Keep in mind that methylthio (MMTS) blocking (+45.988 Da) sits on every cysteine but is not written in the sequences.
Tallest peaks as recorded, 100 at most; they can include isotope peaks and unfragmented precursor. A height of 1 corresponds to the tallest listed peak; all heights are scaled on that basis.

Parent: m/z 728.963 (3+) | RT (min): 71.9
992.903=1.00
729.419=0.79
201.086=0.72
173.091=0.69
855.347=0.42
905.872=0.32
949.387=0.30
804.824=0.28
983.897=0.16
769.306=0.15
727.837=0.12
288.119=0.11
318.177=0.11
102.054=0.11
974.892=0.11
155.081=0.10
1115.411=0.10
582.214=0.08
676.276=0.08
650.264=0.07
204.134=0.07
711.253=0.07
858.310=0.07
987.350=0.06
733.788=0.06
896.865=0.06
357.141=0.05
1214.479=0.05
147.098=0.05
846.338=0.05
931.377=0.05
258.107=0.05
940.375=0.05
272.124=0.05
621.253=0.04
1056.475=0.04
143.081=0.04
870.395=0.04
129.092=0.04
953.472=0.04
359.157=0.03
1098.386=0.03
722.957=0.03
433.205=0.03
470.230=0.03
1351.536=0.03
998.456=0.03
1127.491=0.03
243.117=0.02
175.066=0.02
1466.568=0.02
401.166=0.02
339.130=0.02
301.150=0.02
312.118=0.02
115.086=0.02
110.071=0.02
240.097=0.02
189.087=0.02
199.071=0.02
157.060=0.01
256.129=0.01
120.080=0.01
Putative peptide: AESSTTAADHVQEFECDNGK [confident]
Modified residues: only the fixed ones
Molecular formula: C87H133N25O37S2
Bond coverage: 15 of 19
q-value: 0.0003
Organism: Heligmosomoides polygyrus
Neutral mass: 2183.867 Da
Stretches of unproven order: A1-E2, F14-C16, G19-K20
Ion assignments:
204.134	y2
318.177	y3
433.205	y4
858.310	y7
987.350	y8
1115.411	y9
1214.479	y10
1351.536	y11
676.276	y11 2+
1466.568	y12
733.788	y12 2+
769.306	y13 2+
804.824	y14 2+
855.347	y15 2+
905.872	y16 2+
949.387	y17 2+
992.903	y18 2+
201.086	b2
288.119	b3
301.150	y3-NH3
1098.386	y9-NH3
846.338	y15-H2O 2+
896.865	y16-H2O 2+
940.375	y17-H2O 2+
983.897	y18-H2O 2+
357.141	b4-H2O
173.091	a2
722.957	prec-H2O 3+
115.086	int(AA-CO)
143.081	int(AA)
189.087	int(ST)
240.097	int(QE-H2O)
258.107	int(QE)
359.157	int(TAAD)
102.054	imm(E)
110.071	imm(H)
120.080	imm(F)

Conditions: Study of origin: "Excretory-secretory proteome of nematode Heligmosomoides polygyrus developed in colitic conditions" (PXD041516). organism=Heligmosomoides polygyrus bakeri. Experimental condition: material: excretory-secretory products; time: L4 stage (6 days post infection). The enzyme used for digestion was trypsin. Mass spectrometer: LTQ Orbitrap Elite.